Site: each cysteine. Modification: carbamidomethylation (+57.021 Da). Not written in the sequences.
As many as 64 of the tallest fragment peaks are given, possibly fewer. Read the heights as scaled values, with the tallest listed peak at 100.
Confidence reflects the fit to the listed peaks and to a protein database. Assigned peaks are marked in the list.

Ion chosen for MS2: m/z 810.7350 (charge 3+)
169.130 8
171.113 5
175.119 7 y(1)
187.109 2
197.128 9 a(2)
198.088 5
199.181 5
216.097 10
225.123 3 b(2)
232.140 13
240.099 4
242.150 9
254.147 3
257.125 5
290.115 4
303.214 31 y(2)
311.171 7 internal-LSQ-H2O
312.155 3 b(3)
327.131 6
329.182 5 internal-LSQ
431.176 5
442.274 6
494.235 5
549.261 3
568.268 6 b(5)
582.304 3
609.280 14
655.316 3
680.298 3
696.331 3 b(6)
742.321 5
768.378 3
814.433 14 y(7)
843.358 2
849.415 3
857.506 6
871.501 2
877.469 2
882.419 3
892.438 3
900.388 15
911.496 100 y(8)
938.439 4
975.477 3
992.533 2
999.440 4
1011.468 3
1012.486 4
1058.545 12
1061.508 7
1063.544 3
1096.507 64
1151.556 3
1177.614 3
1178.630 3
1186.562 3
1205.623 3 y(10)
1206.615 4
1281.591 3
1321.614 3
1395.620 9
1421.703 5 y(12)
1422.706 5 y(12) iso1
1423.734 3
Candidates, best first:
  (pyro)-QLSQQQAEITDFFPPEVADKR: 99%
Modified residues: cyclisation to pyroglutamate on the N-terminus; Formula: C108H164N28O36; Calculated monoisotopic mass: 2429.1863 Da; Precursor mass error: -1.3 ppm; Explained intensity: 40%; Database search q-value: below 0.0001; Protein match: Defects in morphology protein 1 (SMACR_01157, A0A8S8ZBA0); Protein's organism: Sordaria macrospora

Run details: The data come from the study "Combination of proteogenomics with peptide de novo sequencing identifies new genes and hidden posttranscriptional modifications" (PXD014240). The origin of the sample is Sordaria macrospora. Sample details: strain: R19027 (wild type); genotype: wild type; genome: PRJNA391581; material: mycelium; time: 7 days; medium: BMM liquid medium; method: trypsin digestion, pH 8. Proteins were digested with trypsin.